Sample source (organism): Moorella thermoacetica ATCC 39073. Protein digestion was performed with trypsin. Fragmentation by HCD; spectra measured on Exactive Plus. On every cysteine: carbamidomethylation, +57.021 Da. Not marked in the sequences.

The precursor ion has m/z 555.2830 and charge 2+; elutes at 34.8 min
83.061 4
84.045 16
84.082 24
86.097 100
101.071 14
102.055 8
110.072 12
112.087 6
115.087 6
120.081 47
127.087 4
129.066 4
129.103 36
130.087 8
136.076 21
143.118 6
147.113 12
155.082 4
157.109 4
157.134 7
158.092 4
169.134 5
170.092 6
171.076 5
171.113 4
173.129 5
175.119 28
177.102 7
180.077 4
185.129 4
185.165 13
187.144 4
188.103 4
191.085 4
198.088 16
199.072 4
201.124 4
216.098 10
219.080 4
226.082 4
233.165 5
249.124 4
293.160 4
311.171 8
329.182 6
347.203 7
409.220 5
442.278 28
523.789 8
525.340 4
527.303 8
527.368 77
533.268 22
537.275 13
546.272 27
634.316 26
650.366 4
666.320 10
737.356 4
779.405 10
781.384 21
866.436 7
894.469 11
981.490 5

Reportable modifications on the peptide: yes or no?
No, none to report.

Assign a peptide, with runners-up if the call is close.
1. QSLFTGEATR (confident)

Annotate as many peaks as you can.
mz,ion
86.097,Imm-L/I
120.081,Imm-F
175.119,y(1)
546.272,p-H2O++
634.316,b(6)
533.268,y(5)
781.384,y(7)
84.045,Imm-E-H2O
198.088,b(2)-H2O
101.071,a(1)
894.469,y(8)
216.098,b(2)
102.055,Imm-E
311.171,b(3)-H2O
347.203,y(3)
329.182,b(3)
112.087,Imm-R-NH3
173.129,internal SL-CO
199.072,b(2)-NH3
201.124,internal SL
158.092,y(1)-NH3
249.124,internal FT
188.103,a(2)
157.109,y(1)-H2O

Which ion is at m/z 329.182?
m/z: 329.182 | Ion: b(3) | Description: the first 3 residues (QSL), charge 1+